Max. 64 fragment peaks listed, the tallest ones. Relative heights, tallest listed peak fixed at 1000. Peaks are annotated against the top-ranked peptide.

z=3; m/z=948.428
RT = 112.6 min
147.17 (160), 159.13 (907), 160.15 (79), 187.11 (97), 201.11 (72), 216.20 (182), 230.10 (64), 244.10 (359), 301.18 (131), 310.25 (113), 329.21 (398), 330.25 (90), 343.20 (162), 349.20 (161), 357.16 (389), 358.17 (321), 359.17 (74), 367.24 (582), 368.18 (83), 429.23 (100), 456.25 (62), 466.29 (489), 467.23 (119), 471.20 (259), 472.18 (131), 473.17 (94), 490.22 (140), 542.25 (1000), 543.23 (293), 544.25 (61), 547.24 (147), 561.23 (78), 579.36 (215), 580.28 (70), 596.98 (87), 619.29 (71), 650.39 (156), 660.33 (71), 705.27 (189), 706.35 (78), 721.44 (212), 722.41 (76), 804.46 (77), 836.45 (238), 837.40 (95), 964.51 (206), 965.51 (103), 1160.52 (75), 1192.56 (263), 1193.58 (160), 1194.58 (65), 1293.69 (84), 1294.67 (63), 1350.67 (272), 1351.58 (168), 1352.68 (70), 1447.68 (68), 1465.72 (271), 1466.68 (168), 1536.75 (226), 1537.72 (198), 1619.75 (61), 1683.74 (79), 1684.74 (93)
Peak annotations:
ion	m/z
y1	147.17
y2	310.25
y3	367.24
y4	466.29
y5	579.36
y6	650.39
y7	721.44
y8	836.45
y9	964.51
y10	1192.56
y10^2	596.98
y11	1293.69
y12	1350.67
y13	1465.72
y14	1536.75
y15	1683.74
b3	357.16
b4	471.20
b5	542.25
b6	705.27
b10	1160.52
y3-H2O	349.20
y13-H2O	1447.68
a3	329.21
imm. W	159.13
y3 isotope	368.18
y4 isotope	467.23
b5 isotope	543.23
y5 isotope	580.28
b6 isotope	706.35
y7 isotope	722.41
y8 isotope	837.40
y9 isotope	965.51
y10 isotope	1193.58
y11 isotope	1294.67
y12 isotope	1351.58
y13 isotope	1466.68
y14 isotope	1537.72
y15 isotope	1684.74
Best hit: [Acetyl]-AGWNAYIDNLM[Oxidation]ADGTC[Nethylmaleimide]QDAAIVGYK (confident)
Molecular formula: C124H183N31O42S2
Share of listed intensity explained: 76%
Residues the ladder does not order: A1-W3, I7-L10

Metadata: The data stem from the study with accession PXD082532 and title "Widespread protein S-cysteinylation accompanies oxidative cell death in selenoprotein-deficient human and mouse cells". Species in the dataset: Homo sapiens and Mus musculus. Experimental condition: extract: in-gel tryptic digest. Protease: trypsin. Acquired on Orbitrap Fusion Lumos with HCD. Fragment masses are of low resolution, good to about 0.5 m/z.